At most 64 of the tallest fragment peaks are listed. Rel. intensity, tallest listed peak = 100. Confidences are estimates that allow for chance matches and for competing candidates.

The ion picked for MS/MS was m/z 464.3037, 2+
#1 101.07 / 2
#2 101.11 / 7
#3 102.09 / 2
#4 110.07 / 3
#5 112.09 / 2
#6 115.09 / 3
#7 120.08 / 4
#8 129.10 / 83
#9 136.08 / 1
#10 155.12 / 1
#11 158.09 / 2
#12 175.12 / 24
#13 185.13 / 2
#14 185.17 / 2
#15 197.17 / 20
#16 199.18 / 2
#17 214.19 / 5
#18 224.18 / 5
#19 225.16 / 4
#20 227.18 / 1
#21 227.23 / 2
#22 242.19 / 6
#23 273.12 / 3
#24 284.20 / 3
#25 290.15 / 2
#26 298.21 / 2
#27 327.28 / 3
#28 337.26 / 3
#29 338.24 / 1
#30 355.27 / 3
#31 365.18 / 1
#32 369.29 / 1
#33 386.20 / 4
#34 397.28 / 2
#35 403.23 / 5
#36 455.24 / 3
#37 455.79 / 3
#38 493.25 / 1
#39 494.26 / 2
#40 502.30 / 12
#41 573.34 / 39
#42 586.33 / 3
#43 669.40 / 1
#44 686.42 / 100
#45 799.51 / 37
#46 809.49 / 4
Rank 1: KILAVDIR - tentative; else KILAVIDR - speculative; else KLLDIVAR - speculative
Neutral mass: 926.593 Da
Matched peaks, assuming the first: 175.12 y1+; 403.23 y3+; 502.30 y4+; 573.34 y5+; 686.42 y6+; 799.51 y7+; 242.19 b2+; 355.27 b3+; 158.09 y1-NH3+; 386.20 y3-NH3+; 669.40 y6-NH3+; 224.18 b2-H2O+; 225.16 b2-NH3+; 337.26 b3-H2O+; 338.24 b3-NH3+; 101.11 a1+; 214.19 a2+; 327.28 a3+; 455.79 precursor-NH3++; 185.13 internal LA; 199.18 internal IL-CO; 227.18 internal IL; 284.20 internal LAV; 298.21 internal ILA; 397.28 internal ILAV; 112.09 R-NH3 immonium

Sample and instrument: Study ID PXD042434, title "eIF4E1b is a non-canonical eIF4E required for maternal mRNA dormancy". organism=Danio rerio. Enzyme used for proteolysis: trypsin. Fragmentation = HCD.